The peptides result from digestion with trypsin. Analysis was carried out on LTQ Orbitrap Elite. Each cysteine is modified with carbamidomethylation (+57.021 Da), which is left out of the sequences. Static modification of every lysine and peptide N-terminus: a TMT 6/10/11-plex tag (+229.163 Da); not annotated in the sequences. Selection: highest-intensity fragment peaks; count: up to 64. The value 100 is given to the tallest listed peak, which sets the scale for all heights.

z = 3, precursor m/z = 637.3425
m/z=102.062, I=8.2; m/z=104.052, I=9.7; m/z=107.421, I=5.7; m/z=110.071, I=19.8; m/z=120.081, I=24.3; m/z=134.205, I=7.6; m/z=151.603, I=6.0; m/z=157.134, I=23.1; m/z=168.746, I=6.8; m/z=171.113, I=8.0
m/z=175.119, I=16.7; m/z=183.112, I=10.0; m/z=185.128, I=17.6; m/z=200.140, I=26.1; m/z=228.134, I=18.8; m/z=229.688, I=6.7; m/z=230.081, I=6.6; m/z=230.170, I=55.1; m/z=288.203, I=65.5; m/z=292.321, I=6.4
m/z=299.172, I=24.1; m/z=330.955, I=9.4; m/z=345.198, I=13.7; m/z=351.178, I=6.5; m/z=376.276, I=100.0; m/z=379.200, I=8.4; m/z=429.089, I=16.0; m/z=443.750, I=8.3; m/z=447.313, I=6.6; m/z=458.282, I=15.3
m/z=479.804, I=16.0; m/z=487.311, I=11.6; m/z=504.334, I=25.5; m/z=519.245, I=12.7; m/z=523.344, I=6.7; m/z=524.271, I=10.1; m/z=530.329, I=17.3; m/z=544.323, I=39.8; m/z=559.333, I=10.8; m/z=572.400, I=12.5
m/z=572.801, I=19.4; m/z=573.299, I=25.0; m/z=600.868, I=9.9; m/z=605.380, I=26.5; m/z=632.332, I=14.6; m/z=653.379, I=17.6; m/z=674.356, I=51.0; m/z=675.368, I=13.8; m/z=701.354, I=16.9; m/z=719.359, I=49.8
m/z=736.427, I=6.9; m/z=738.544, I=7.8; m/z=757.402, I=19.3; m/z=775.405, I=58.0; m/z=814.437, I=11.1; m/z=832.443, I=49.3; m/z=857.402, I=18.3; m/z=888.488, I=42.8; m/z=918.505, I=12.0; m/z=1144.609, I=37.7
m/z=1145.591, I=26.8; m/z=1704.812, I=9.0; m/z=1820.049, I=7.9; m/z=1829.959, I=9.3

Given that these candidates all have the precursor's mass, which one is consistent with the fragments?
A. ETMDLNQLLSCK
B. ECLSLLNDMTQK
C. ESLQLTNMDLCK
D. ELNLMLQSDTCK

B, ECLSLLNDMTQK.

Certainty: firm, 99%
Fragment annotation:
- 376.276: y(1)
- 504.334: y(2)
- 605.380: y(3)
- 736.427: y(4)
- 519.245: b(2)
- 632.332: b(3)
- 719.359: b(4)
- 832.443: b(5)
- 487.311: y(2)-NH3
- 701.354: b(4)-H2O
- 814.437: b(5)-H2O
- 104.052: immonium M
- 230.170: whole tag